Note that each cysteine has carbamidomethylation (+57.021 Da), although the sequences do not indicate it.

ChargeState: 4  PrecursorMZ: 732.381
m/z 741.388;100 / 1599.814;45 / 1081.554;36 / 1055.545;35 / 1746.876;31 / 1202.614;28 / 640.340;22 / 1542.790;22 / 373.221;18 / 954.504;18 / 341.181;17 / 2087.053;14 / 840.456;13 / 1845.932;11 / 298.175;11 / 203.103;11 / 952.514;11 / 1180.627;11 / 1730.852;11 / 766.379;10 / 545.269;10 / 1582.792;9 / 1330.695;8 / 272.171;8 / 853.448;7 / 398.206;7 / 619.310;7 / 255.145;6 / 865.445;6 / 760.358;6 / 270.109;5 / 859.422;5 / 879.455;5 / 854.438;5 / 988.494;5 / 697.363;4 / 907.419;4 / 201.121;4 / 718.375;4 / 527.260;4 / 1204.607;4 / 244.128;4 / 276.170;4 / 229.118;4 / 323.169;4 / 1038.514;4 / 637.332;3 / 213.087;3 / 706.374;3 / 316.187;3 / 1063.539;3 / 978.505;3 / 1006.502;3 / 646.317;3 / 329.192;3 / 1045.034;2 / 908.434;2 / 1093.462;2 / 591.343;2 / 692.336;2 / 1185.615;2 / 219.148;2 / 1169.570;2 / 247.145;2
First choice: TTIFKDFVEVFGPDKFTNVTN(-17.03)GITPR
Confidence: 0.70
Neutral mass: 2925.495 Da
Peak identities:
201.121	VT internal
203.103	b2
213.087	PD internal
219.148	FV-CO internal
229.118	VE internal
244.128	KD internal
247.145	FV internal
255.145	y2-NH3
270.109	GPD internal
272.171	y2
276.170	FK internal
298.175	b3-H2O
316.187	b3
341.181	PDK internal
373.221	y3
398.206	GPDK internal
591.343	b5
640.340	y6
706.374	b6
741.388	y7
840.456	y8
853.448	b7
854.438	b15-NH3^2+
952.514	b8
954.504	y9
1038.514	y10-NH3
1055.545	y10
1063.539	b9-H2O
1081.554	b9
1180.627	b10
1202.614	y11
1330.695	y12
1542.790	y14
1582.792	y15-NH3
1599.814	y15
1746.876	y16
1845.932	y17
2087.053	b18

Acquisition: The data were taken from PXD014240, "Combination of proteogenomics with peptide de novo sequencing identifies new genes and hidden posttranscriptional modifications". Origin (species): Sordaria macrospora. Digestion protease: trypsin.